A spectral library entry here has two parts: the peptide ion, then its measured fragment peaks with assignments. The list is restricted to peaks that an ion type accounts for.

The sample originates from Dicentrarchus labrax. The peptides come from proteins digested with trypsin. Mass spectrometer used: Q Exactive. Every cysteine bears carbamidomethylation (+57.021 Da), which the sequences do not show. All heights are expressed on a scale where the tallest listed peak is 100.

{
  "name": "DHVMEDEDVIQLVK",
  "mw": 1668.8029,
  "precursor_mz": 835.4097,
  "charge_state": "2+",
  "mz_values": [1417.722, 1318.653, 1070.411, 971.338, 612.247, 487.324, 352.161, 334.148, 253.093, 242.150, 225.098, 147.113, 129.102],
  "intensity_values": [10, 13, 13, 12, 9, 13, 37, 8, 100, 9, 16, 19, 15],
  "assignment": ["y(12)", "y(11)", "b(9)", "b(8)", "b(5)", "y(4)", "b(3)", "b(3)-H2O", "b(2)", "internal-IQ", "a(2)", "y(1)", "y(1)-H2O"]
}
Reliability: 99%

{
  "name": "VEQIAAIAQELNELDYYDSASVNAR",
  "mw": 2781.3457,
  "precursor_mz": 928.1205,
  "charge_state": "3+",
  "mz_values": [1616.720, 1502.677, 1373.633, 1260.551, 1145.523, 1053.557, 982.457, 819.395, 801.383, 796.457, 725.421, 704.368, 617.336, 612.335, 546.299, 541.299, 470.261, 459.268, 442.230, 384.224, 371.192, 360.199, 357.177, 353.182, 343.172, 339.166, 329.146, 313.187, 279.097, 258.109, 256.165, 251.103, 244.093, 243.134, 242.150, 240.098, 229.118, 228.134, 201.124, 200.103],
  "intensity_values": [20, 12, 29, 86, 51, 17, 88, 100, 8, 7, 33, 77, 26, 49, 53, 15, 11, 20, 15, 8, 16, 31, 57, 11, 8, 9, 15, 9, 9, 26, 12, 8, 15, 7, 9, 8, 25, 10, 13, 18],
  "assignment": ["y(14)", "y(13)", "y(12)", "y(11)", "y(10)", "b(10)", "y(9)", "y(8)", "y(8)-H2O", "b(8)", "b(7)", "y(7)", "y(6)", "b(6)", "y(5)", "b(5)", "b(4)", "y(4)", "internal-EQIA", "internal-QIAA", "internal-EQI", "y(3)", "b(3)", "internal-EQI-H2O", "y(3)-NH3", "b(3)-H2O", "internal-AQE", "internal-QIA", "internal-DY", "internal-EQ", "internal-IAA", "internal-DY-CO", "internal-NE", "internal-EL", "internal-QI", "internal-EQ-H2O", "b(2)", "internal-LN", "a(2)", "internal-AQ"]
}
Reliability: 99%

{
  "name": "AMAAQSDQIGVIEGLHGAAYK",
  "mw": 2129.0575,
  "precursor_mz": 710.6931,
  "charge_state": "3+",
  "mz_values": [1657.844, 1438.767, 1327.739, 1214.652, 1196.642, 1157.632, 1058.562, 1040.549, 945.478, 927.466, 884.947, 829.433, 816.435, 759.411, 664.371, 646.330, 607.830, 529.784, 509.272, 459.183, 452.250, 444.207, 402.162, 381.213, 345.158, 331.125, 317.164, 313.113, 310.176, 274.122, 271.140, 270.181, 244.093, 203.085, 203.066, 200.103, 175.090, 147.113],
  "intensity_values": [5, 6, 20, 84, 6, 12, 54, 6, 43, 9, 10, 8, 38, 5, 7, 30, 9, 5, 29, 6, 5, 5, 5, 13, 14, 35, 5, 7, 11, 72, 12, 5, 15, 100, 7, 23, 86, 15],
  "assignment": ["y(16)", "y(14)-NH3", "y(13)", "y(12)", "y(12)-H2O", "y(11)", "y(10)", "y(10)-H2O", "y(9)", "y(9)-H2O", "y(17)-NH3²⁺", "y(16)²⁺", "y(8)", "y(7)", "y(13)²⁺", "y(6)", "y(12)²⁺", "y(10)²⁺", "y(5)", "internal-QSDQ", "y(4)", "internal-SDQI", "internal-AQSD", "y(3)", "b(4)", "internal-QSD", "a(4)", "internal-QSD-H2O", "y(2)", "b(3)", "internal-AAQ", "internal-IGV", "internal-DQ", "b(2)", "internal-SD", "internal-AQ", "a(2)", "y(1)"]
}
Reliability: 99%